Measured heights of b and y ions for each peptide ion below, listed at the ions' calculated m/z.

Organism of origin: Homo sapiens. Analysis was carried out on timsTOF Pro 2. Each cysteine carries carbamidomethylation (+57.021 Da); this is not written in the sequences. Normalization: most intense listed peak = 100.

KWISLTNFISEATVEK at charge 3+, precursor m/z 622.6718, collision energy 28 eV
276.1554 32 y2
382.1953 19 y7^2+
428.2656 27 b3
438.7373 38 y8^2+
476.2715 18 y4
495.7740 37 b8^2+
547.3086 26 y5
552.3160 22 b9^2+
628.3817 18 b5
676.3512 48 y6
676.3588 30 y12^2+
729.4294 26 b6
763.3832 100 y7
843.4723 52 b7
876.4673 35 y8
990.5407 35 b8
1023.5357 20 y9
1103.6248 20 b9
1137.5786 14 y10
1491.7842 2 b13

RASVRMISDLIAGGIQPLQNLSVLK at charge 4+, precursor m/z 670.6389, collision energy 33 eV
260.1969 22 y2
359.2653 27 y3
446.2973 26 y4
506.3135 31 y9^2+
508.7689 44 b9^2+
559.3813 28 y5
565.3110 52 b10^2+
621.8530 60 b11^2+
657.3715 32 b12^2+
673.4243 45 y6
683.9062 22 y13^2+
685.8823 23 b13^2+
714.3930 100 b14^2+
770.9351 49 b15^2+
801.4828 28 y7
814.4716 25 b7
834.9644 85 b16^2+
914.5670 6 y8
940.0328 16 b18^2+
1011.6197 46 y9
1016.5306 27 b9
1139.6783 16 y10
1161.1416 20 b22^2+
1252.7623 28 y11

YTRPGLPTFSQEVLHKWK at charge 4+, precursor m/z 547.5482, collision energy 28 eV
299.6766 54 y4^2+
333.1921 31 y2
405.7529 37 y6^2+
421.2194 46 b3
443.7427 100 b8^2+
461.2871 40 y3
470.2742 28 y7^2+
534.3035 34 y8^2+
575.2936 60 b5
577.8195 43 y9^2+
598.3460 30 y4
651.3537 57 y10^2+
688.3777 64 b6
701.8775 38 y11^2+
711.4301 79 y5
750.4039 62 y12^2+
810.4985 15 y6
835.4567 22 y14^2+
883.9830 36 y15^2+
886.4781 22 b8
1067.5996 22 y8
1154.6317 33 y9
1301.7001 22 y10

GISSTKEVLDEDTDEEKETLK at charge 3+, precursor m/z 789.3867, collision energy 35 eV
361.2445 72 y3
546.7746 69 y9^2+
604.2881 83 y10^2+
618.3821 43 y5
703.3621 96 b7
745.8465 18 b14^2+
802.4305 53 b8
832.3990 88 y14^2+
896.9203 100 y15^2+
915.5146 48 b9
938.9365 83 b17^2+
960.9678 55 y16^2+
1030.5415 49 b10
1055.0077 69 y18^2+
1092.5419 94 y9
1098.5237 24 y19^2+
1207.5688 70 y10
1274.6111 35 b12
1451.6384 43 y12